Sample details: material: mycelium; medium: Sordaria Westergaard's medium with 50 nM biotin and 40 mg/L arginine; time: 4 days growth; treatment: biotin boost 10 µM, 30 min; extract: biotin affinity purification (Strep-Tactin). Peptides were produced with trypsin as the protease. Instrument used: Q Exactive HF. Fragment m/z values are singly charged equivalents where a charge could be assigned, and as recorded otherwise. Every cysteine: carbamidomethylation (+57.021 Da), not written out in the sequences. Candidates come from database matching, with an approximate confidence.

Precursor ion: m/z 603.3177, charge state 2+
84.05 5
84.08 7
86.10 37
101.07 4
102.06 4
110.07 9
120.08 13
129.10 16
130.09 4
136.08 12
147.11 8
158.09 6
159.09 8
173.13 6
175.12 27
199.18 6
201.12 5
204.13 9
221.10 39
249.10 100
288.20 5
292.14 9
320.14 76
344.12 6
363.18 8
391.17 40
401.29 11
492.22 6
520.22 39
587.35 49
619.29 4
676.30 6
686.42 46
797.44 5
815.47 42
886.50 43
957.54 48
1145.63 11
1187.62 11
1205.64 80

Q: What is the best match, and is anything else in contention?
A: (pyro)-QHAAEVGELLR (0.99)

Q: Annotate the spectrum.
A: 175.12 [y1], 288.20 [y2], 401.29 [y3], 587.35 [y5], 686.42 [y6], 815.47 [y7], 886.50 [y8], 957.54 [y9], 249.10 [b2], 320.14 [b3], 391.17 [b4], 520.22 [b5], 619.29 [b6], 676.30 [b7], 158.09 [y1-NH3], 84.05 [a1], 221.10 [a2], 292.14 [a3], 363.18 [a4], 492.22 [a5], 1205.64 [prec], 86.10 [immonium L/I], 101.07 [immonium Q], 102.06 [immonium E], 110.07 [immonium H]

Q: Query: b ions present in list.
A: b2, b3, b4, b5, b6 and b7.